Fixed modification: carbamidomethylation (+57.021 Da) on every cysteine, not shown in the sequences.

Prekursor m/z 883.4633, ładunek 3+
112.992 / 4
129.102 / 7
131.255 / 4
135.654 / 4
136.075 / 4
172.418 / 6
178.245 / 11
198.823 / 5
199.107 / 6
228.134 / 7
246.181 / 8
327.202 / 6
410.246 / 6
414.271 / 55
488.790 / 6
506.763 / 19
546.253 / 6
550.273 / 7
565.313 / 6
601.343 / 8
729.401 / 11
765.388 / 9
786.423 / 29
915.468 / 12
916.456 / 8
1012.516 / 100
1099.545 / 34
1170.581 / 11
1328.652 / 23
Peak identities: b9 at 1012.516; b10 at 1099.545; Y immonium at 136.075
Likeliest peptide: MLSYFISGLSIKGIYRVDDVSER
Certainty: 0.60
Not ruled out: anything else 0.40
Neutral mass: 2647.368 Da

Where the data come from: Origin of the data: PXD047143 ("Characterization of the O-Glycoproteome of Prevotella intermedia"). Origin (species): Prevotella intermedia ATCC 25611 = DSM 20706. Sample conditions: strain: ATCC 25611. The protein sample was treated with trypsin for digestion. Acquisition was done on Orbitrap Fusion Lumos.